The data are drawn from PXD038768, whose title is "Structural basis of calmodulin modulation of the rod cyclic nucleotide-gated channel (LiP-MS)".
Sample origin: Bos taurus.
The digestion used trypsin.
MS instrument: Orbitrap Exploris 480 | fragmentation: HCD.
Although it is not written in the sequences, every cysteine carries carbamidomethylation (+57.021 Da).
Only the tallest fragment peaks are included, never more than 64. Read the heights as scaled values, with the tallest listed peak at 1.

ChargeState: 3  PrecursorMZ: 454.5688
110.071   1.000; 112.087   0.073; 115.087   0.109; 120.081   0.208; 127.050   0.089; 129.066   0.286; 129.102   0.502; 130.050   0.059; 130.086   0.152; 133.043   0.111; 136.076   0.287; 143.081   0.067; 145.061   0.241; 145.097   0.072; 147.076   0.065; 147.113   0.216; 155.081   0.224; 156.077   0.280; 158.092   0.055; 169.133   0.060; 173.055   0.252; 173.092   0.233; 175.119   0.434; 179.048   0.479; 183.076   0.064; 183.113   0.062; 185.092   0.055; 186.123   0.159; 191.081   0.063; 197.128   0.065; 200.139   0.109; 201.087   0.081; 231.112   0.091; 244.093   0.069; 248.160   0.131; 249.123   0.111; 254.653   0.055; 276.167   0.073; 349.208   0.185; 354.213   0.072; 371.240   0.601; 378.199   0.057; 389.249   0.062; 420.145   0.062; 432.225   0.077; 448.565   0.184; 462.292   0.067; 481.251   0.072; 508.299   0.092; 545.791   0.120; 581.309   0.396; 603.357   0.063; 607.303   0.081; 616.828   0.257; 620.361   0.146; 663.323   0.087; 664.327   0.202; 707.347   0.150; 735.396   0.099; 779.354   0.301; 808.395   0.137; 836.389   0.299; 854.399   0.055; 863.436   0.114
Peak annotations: 175.119 = y1 | 371.240 = y3 | 186.123 = y3^2+ | 508.299 = y4 | 254.653 = y4^2+ | 863.436 = y7 | 432.225 = y7^2+ | 545.791 = y9^2+ | 581.309 = y10^2+ | 616.828 = y11^2+ | 201.087 = b2 | 854.399 = b8 | 158.092 = y1-17 | 354.213 = y3-17 | 183.076 = b2-18 | 481.251 = b5-18 | 707.347 = b7-18 | 836.389 = b8-18 | 173.092 = a2 | 448.565 = prec-18^3+ | 115.087 = internal-AA-28 | 143.081 = internal-AA | 169.133 = internal-PV-28 | 197.128 = internal-PV | 110.071 = imm(H) | 112.087 = imm(R-17)
Matches:
#1 EAAARPEEHPVR 0.99
PTMs: none
Formula: C57H92N20O19
Monoisotopic mass: 1360.6848 Da
Share of listed intensity explained: 46%
Protein: Cyclic nucleotide gated channel subunit beta 1 (CNGB1, A0AAA9U2S0)
Location: 1326-1337
Taxon: Bos taurus